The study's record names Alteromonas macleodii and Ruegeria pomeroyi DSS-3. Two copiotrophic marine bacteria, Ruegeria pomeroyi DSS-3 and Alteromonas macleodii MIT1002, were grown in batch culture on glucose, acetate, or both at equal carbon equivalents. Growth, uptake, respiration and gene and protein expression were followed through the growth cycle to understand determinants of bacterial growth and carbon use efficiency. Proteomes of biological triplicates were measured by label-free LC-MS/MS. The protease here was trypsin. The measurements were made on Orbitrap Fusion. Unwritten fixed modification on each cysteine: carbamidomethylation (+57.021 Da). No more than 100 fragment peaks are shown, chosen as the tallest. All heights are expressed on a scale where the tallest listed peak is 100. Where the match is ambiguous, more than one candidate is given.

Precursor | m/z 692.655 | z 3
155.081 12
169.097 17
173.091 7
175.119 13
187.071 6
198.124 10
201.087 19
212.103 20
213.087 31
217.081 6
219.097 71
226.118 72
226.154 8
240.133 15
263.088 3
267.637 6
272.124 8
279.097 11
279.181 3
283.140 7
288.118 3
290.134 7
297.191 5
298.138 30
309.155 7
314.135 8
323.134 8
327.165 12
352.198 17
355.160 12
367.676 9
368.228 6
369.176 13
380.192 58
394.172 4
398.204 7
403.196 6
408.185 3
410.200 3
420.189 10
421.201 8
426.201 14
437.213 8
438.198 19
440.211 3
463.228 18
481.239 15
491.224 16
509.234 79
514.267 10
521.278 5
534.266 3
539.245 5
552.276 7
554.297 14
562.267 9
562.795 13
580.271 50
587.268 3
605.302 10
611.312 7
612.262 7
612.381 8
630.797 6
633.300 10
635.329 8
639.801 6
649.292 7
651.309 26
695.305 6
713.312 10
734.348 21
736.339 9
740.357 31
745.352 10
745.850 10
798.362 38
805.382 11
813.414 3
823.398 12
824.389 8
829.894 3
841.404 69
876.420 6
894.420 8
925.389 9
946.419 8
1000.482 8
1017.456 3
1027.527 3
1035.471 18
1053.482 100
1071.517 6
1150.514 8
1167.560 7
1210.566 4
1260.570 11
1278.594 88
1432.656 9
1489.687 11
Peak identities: 219.097 -> y2, 290.134 -> y3, 587.268 -> y6, 798.362 -> y9, 226.154 -> b2, 297.191 -> b3, 368.228 -> b4, 554.297 -> b6, 611.312 -> b7, 740.357 -> b8, 841.404 -> b9, 421.201 -> b9 2+, 1053.482 -> b11, 1278.594 -> b13, 639.801 -> b13 2+, 1432.656 -> b15, 1489.687 -> b16, 745.352 -> b16 2+, 201.087 -> y2-H2O, 272.124 -> y3-H2O, 279.181 -> b3-H2O, 823.398 -> b9-H2O, 1035.471 -> b11-H2O, 1260.570 -> b13-H2O, 630.797 -> b13-H2O 2+, 736.339 -> b16-H2O 2+, 813.414 -> a9, 212.103 -> internal PGG, 226.118 -> internal GPA, 240.133 -> internal PAA, 283.140 -> internal QPG, 288.118 -> internal GET, 298.138 -> internal PAE, 309.155 -> internal PGGP, 314.135 -> internal TPD, 355.160 -> internal GPAE, 369.176 -> internal PAEA, 380.192 -> internal PQPG, 437.213 -> internal PQPGG, 438.198 -> internal PDPQ, 440.211 -> internal PAEAA, 509.234 -> internal PGGPAE, 534.266 -> internal PQPGGP, 745.850 -> b16 2+ isotope
Possible identities: {"KPAAGEGETPDPQPGGPAEAAE": 0.99}
Molecular formula: C87H134N24O35
Calculated mass: 2074.9443 Da
Intensity explained: 62%
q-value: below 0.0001
Source protein: DUF4167 domain-containing protein (SPO2459, Q5LQM9)
Taxon: Ruegeria pomeroyi
Observed mass: 2074.943 Da